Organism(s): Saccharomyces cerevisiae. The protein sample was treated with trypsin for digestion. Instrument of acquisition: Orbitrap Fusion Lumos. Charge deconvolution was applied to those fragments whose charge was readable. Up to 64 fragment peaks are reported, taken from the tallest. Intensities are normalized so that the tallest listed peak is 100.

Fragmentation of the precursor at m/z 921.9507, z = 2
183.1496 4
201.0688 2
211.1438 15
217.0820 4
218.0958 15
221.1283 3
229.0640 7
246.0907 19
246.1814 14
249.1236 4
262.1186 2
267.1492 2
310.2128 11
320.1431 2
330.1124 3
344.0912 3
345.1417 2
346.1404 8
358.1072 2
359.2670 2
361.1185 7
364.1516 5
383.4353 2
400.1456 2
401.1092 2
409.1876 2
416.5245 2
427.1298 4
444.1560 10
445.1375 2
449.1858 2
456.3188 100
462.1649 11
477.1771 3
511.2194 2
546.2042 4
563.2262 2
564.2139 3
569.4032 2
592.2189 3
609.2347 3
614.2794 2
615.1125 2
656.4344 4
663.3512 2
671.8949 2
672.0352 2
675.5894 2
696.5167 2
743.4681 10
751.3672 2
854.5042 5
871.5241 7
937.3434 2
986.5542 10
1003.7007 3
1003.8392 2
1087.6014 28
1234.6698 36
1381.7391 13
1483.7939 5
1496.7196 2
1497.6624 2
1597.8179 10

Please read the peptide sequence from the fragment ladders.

The neutral mass calculated from the precursor m/z 921.9507 and charge 2+ is 1841.887 Da.

The y ladder begins at 19.018 (water plus a proton) and is read from the C-terminus:
y2 246.1814: +227.1636 = possibly K + V
y3 359.2670: +113.0856 = L/I
y4 456.3188: +97.0518 = P
y5 569.4032: +113.0844 = L/I
y6 656.4344: +87.0312 = S
y7 743.4681: +87.0337 = S
y8 871.5241: +128.0560 = Q
y9 986.5542: +115.0301 = D
y10 1087.6014: +101.0472 = T
y11 1234.6698: +147.0684 = F
y12 1381.7391: +147.0693 = F
y14 1597.8179: +216.0788 = possibly C + L/I, or D + T, or E + S
The whole peptide (MH+) lies 245.08 above the last y ion, matching possibly M + N

b-ion ladder, read starting at the N-terminus, from a single proton (1.007):
b2 246.0907: +245.0834 = possibly M + N
b3 361.1185: +115.0278 = D
b4 462.1649: +101.0464 = T
b5 609.2347: +147.0698 = F

Sequence with mass gaps: <245.0834>DTFFTDQSSLPL<227.1636>. I and L are not distinguished.

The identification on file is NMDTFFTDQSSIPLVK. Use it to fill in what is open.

- NM: calculated 245.083, observed 245.0834
- VK: calculated 227.163, observed 227.1636
Peptide mass: 1841.887 Da (calculated).

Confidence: 0.99
Fragment annotation:
mz,ion
183.1496,IP-CO internal
211.1438,IP internal
217.0820,DT internal
218.0958,a2
221.1283,TF-CO internal
229.0640,b2-NH3
246.0907,b2
246.1814,y2
249.1236,TF internal
310.2128,PLV internal
344.0912,b3-NH3
345.1417,TDQ internal
346.1404,DTF-H2O internal
359.2670,y3
361.1185,b3
364.1516,DTF internal
444.1560,b4-H2O
445.1375,b4-NH3
456.3188,y4
462.1649,b4
511.2194,DTFF internal
569.4032,y5
609.2347,b5
656.4344,y6
743.4681,y7
854.5042,y8-NH3
871.5241,y8
986.5542,y9
1087.6014,y10
1234.6698,y11
1381.7391,y12
1597.8179,y14